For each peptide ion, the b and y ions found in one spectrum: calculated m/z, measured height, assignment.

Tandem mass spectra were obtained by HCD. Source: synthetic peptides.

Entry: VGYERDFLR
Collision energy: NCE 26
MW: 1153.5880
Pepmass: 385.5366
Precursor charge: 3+
157.097(1) b2
175.119(3) y1
353.703(2) y5(2+)
418.225(2) y6(2+)
435.271(3) y3
499.756(13) y7(2+)
528.267(100) y8(2+)
550.298(1) y4

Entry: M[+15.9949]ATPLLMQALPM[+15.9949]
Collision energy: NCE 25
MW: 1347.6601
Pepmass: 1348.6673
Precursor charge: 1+
263.106(22) y2
320.127(8) b3
530.264(15) b5
643.348(36) b6
774.389(15) b7
902.447(20) b8
973.485(60) b9
1029.547(33) y9
1086.569(100) b10

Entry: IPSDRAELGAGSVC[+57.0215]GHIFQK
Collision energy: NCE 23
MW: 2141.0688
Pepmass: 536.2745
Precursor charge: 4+
147.113(1) y1
211.144(4) b2
385.196(4) b7(2+)
422.240(1) y3
441.738(1) b8(2+)
445.221(3) y7(2+)
538.271(3) y9(2+)
566.782(5) y10(2+)
602.301(3) y11(2+)
615.641(1) y17(3+)
630.811(6) y12(2+)
644.651(33) y18(3+)
677.002(100) y19(3+)
687.353(3) y13(2+)
729.404(3) y6
769.384(3) b7
889.435(3) y7

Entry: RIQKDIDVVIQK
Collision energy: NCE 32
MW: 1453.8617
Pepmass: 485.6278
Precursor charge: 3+
147.113(83) y1
270.192(29) b2
275.171(49) y2
321.190(86) b5(2+)
377.732(30) b6(2+)
388.255(61) y3
398.251(71) b3
435.246(63) b7(2+)
484.780(79) b8(2+)
487.324(51) y4
526.346(33) b4
534.314(37) b9(2+)
586.392(36) y5
641.373(100) b5
701.419(67) y6
754.457(16) b6
814.503(19) y7
869.484(42) b7
929.530(11) y8
968.552(17) b8
1067.621(20) b9

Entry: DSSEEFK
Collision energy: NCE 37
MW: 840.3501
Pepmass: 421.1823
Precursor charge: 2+
147.113(78) y1
203.066(15) b2
294.181(100) y2
423.224(18) y3
552.266(18) y4
639.298(33) y5
726.330(5) y6

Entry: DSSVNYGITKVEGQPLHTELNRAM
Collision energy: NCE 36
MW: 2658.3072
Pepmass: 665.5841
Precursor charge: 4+
150.058(32) y1
203.066(16) b2
221.095(5) y2
290.098(4) b3
377.197(5) y3
486.240(23) y8(2+)
491.239(6) y4
542.782(2) y9(2+)
574.970(3) y15(3+)
582.798(7) b11(2+)
591.308(26) y10(2+)
604.324(10) y5
608.653(5) y16(3+)
646.347(7) y17(3+)
647.320(5) b12(2+)
665.354(100) y18(3+)
683.848(10) y12(2+)
719.709(11) y19(3+)
733.366(11) y6
739.860(5) b14(2+)
748.370(16) y13(2+)
757.723(12) y20(3+)
790.746(6) y21(3+)
797.904(19) y14(2+)
819.757(5) y22(3+)
834.414(26) y7
861.951(8) y15(2+)
912.475(12) y16(2+)
971.473(18) y8
997.528(6) y18(2+)
1084.557(4) y9
1181.609(11) y10

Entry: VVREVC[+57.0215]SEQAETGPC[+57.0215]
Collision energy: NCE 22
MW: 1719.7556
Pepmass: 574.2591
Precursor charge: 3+
179.048(60) y1
276.101(100) y2
333.123(41) y3
372.197(17) b6(2+)
415.713(12) b7(2+)
434.170(24) y4
480.234(22) b8(2+)
544.264(44) b9(2+)
563.213(11) y5
579.782(23) b10(2+)
583.356(13) b5
634.250(23) y6
644.304(15) b11(2+)
694.827(9) b12(2+)
723.338(28) b13(2+)
743.387(11) b6
762.309(19) y7
771.865(20) b14(2+)
959.461(20) b8

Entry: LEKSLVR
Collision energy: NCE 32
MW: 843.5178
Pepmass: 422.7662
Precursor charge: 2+
175.119(14) y1
243.134(12) b2
274.187(8) y2
301.703(15) y5(2+)
366.224(5) y6(2+)
387.271(16) y3
474.303(91) y4
602.398(100) y5
731.441(49) y6

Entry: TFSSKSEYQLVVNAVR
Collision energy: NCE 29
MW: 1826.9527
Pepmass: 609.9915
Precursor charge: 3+
175.119(9) y1
249.123(30) b2
274.187(4) y2
279.672(2) y5(2+)
329.206(3) y6(2+)
336.155(4) b3
345.224(7) y3
459.267(42) y4
465.714(3) b8(2+)
529.743(17) b9(2+)
551.282(3) b5
558.336(100) y5
586.285(10) b10(2+)
638.314(2) b6
657.404(74) y6
703.394(6) y12(2+)
746.910(5) y13(2+)
767.357(5) b7
770.488(45) y7
777.894(1) b14(2+)
790.426(54) y14(2+)
863.960(3) y15(2+)
898.547(8) y8
930.420(9) b8
1058.479(19) b9
1061.610(5) y9
1171.563(8) b10
1190.653(2) y10
1270.631(2) b11
1277.685(6) y11

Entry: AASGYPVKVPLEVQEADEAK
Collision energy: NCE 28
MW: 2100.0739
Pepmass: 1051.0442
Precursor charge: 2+
147.113(4) y1
218.150(13) y2
287.135(6) b4
347.193(10) y3
450.198(18) b5
462.219(7) y4
533.257(11) y5
547.251(5) b6
646.320(10) b7
662.299(7) y6
720.398(2) b14(2+)
728.388(4) y13(2+)
774.414(10) b8
784.920(3) b15(2+)
790.358(6) y7
820.438(2) b16(2+)
826.449(45) y15(2+)
873.483(62) b9
877.952(3) b17(2+)
889.426(9) y8
907.980(5) y16(2+)
936.491(6) y17(2+)
942.473(4) b18(2+)
977.991(4) b19(2+)
980.007(12) y18(2+)
1015.526(1) y19(2+)
1018.469(6) y9
1131.553(1) y10
1212.662(6) b12
1228.606(100) y11
1311.731(6) b13
1327.674(23) y12
1439.789(1) b14
1455.769(10) y13
1554.837(2) y14
1568.832(3) b15
1639.869(1) b16
1651.890(15) y15
1754.896(1) b17